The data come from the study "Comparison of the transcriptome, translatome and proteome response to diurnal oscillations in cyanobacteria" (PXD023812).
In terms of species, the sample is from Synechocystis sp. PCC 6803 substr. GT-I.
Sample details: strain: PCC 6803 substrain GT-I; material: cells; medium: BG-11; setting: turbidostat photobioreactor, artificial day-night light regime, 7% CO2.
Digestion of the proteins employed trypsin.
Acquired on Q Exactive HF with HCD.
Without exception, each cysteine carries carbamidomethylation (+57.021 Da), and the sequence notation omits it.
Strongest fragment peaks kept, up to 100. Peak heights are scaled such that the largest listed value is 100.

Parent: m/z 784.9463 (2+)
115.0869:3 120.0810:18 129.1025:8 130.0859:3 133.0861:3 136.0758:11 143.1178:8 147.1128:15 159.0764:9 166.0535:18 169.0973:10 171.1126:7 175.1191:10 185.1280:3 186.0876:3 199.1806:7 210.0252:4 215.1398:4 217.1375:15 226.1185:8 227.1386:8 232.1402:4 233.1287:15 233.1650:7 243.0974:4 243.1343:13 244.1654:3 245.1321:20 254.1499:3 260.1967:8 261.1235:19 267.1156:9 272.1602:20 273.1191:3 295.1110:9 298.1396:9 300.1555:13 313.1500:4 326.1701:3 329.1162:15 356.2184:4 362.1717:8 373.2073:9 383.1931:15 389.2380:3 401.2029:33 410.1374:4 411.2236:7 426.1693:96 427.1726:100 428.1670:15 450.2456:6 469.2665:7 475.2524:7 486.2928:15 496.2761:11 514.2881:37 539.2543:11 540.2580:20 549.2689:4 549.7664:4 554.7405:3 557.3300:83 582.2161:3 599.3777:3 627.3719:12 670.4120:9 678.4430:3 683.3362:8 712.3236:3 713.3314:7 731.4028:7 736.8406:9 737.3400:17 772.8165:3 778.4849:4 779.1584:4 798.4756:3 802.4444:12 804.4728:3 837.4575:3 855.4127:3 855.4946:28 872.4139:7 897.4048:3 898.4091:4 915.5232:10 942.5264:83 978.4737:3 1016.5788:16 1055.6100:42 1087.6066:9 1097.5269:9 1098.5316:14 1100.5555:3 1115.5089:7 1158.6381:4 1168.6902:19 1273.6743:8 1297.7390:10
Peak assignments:
147.11: y1 +K
260.20: y2 +L
389.24: y3 +E
557.33: y5 +PA
670.41: y6 +I
798.48: y7 +Q
855.49: y8 +G
942.53: y9 +S
1055.61: y10 +I
1168.69: y11 +L
1297.74: y12 +E
159.08: b2 +TG
272.16: b3 +L
401.20: b4 +E
514.29: b5 +L
627.37: b6 +I
129.10: y1-18
130.09: y1-17
254.15: b3-18
383.19: b4-18
496.28: b5-18
244.17: a3
373.21: a4
486.29: a5
599.38: a6
273.12: int SGQ
298.14: int PAE
300.16: int GLE
356.22: int LEL
411.22: int IPAE
Assignment: TGLELISGQIPAELK
Conf.: 0.95
Other contenders: none found
Mods: none
Molecular formula: C70H121N17O23
Share of listed intensity explained: 41%
Backbone bonds with an ion: 12 of 14
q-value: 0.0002
Protein: Slr1648 protein (slr1648, P74370)
Position in protein: 24-38
Order not shown by the fragments: T1-G2, P11-A12